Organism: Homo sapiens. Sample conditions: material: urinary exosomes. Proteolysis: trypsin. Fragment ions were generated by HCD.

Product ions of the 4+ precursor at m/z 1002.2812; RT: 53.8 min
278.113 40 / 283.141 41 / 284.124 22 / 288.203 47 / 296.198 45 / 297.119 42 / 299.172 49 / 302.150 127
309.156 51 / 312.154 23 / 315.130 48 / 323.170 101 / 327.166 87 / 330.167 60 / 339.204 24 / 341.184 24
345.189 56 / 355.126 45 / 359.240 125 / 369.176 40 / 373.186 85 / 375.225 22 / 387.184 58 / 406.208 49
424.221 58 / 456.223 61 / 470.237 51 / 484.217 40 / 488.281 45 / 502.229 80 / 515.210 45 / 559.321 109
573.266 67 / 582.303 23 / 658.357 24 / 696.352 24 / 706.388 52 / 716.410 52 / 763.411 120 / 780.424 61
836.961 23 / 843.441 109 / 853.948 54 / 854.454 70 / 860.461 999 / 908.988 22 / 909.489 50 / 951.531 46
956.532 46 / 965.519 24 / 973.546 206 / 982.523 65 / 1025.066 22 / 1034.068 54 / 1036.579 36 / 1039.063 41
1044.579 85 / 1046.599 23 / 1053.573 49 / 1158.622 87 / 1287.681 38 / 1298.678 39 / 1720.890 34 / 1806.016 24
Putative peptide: FPPQTWLSALRPSGPALSGLLSLEAEENALPGFAEALR, strong, 90%
Formula: C183H285N47O54
Calculated monoisotopic mass: 4005.1000 Da
Backbone bonds with an ion: 16 of 37
Source protein: Phosphopantothenate--cysteine ligase (PPCS, Q9HAB8)
Location: 96-133
Species: Homo sapiens
Residues whose order the peaks leave open: P2-Q4, T5-A16, L17-G19, L21-E26, L37-R38
Fragment ions: {"y2+": 288.20, "internal-ENA-H2O": 297.12, "internal-NAL": 299.17, "internal-PGF": 302.15, "internal-PQT-H2O": 309.16, "internal-SLE-H2O": 312.15, "internal-ENA": 315.13, "internal-PPQ": 323.17, "internal-PQT": 327.17, "internal-SLE": 330.17, "internal-GPAL": 339.20, "y6-NH3++": 345.19, "y3+": 359.24, "internal-PGFA": 373.19, "internal-PPQT": 424.22, "b4+": 470.24, "y4+": 488.28, "internal-PGFAE": 502.23, "y5+": 559.32, "internal-PGFAEA": 573.27, "y6+": 706.39, "y7+": 763.41, "y8-NH3+": 843.44, "b16++": 853.95, "b16++ isotope": 854.45, "y8+": 860.46, "y9-NH3+": 956.53, "y37++++": 965.52, "y9+": 973.55, "b19++": 982.52, "b20++": 1039.06, "y10+": 1044.58, "y11+": 1158.62, "y12+": 1287.68}